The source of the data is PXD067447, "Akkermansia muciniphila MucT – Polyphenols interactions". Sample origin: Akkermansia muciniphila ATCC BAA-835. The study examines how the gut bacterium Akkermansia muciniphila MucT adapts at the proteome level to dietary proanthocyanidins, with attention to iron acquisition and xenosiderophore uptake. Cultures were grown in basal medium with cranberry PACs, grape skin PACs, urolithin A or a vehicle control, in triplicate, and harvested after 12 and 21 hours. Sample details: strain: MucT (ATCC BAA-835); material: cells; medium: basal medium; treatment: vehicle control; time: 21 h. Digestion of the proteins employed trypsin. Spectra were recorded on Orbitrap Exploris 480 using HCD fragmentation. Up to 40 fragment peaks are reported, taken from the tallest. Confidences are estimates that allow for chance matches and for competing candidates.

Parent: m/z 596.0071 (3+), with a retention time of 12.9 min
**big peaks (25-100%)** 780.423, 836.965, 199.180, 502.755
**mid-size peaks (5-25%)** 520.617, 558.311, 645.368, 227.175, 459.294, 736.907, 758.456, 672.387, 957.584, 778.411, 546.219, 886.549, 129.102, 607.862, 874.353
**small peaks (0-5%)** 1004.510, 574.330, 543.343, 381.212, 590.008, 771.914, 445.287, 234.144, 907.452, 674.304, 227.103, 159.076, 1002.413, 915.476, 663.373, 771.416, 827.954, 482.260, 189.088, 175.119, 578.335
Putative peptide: ILSEEEKAKLAEKAAR 99%
Formula: C77H136N22O26; Calculated mass: 1784.9996 Da; Precursor mass error: -0.1 ppm; Share of listed intensity explained: 73%; Bonds covered: 13 of 15; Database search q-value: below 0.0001; Protein match: Methionine--tRNA ligase (Amuc_2103, B2UPN4); Position in protein: 529-544; Organism: Akkermansia muciniphila; Precursor neutral mass: 1784.999 Da; Residues the ladder does not order: K13-A15
Fragment matches: y14²⁺ at 780.423, y15²⁺ at 836.965, a2 at 199.180, y14³⁺ at 520.617, y15³⁺ at 558.311, y6 at 645.368, b2 at 227.175, y13²⁺ at 736.907, y7 at 758.456, y12²⁺ at 672.387, y9 at 957.584, y8 at 886.549, y11²⁺ at 607.862, y5 at 574.330, y10²⁺ at 543.343, precursor-H2O³⁺ at 590.008, y14-NH3²⁺ at 771.914, y4 at 445.287, y14-H2O²⁺ at 771.416, y15-H2O²⁺ at 827.954, y1 at 175.119
Likely interfering peptide: DAPEGFDPSKK [z=2] - y4 at 459.294, y7 at 778.411, y8 at 907.452, y9 at 1004.510